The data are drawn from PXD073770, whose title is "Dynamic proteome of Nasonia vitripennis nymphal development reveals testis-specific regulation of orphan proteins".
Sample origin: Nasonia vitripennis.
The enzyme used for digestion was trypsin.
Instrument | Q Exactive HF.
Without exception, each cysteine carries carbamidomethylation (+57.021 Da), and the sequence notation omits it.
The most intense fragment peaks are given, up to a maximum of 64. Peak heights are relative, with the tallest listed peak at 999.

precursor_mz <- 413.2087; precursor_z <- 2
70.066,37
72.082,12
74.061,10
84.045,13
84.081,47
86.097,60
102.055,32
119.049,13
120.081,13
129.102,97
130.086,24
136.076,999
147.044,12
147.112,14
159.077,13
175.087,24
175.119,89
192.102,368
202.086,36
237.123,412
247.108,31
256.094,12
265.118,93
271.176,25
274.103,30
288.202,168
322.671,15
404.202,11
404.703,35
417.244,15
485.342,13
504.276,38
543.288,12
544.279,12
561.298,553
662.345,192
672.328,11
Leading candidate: YTGSEIR
Confidence: 99%
Modifications: none
Formula: C35H56N10O13
Explained intensity: 79%
Backbone bonds with an ion: 6 of 6
From protein: Mitochondrial-processing peptidase subunit beta (100115333, A0A7M6UG10)
Protein's organism: Nasonia vitripennis
Neutral mass: 824.403 Da
Order taken from the database: none
Interpreted peaks: 74.061 immonium T | 84.045 immonium E-H2O | 86.097 immonium L/I | 102.055 immonium E | 136.076 immonium Y | 159.077 int(TG) | 175.119 y1 | 237.123 a2 | 247.108 b2-H2O | 256.094 int(GSE-H2O) | 265.118 b2 | 271.176 y2-NH3 | 274.103 int(GSE) | 288.202 y2 | 322.671 y6-H2O++ | 404.202 precursor-H2O++ | 417.244 y3 | 504.276 y4 | 543.288 y5-H2O | 561.298 y5 | 662.345 y6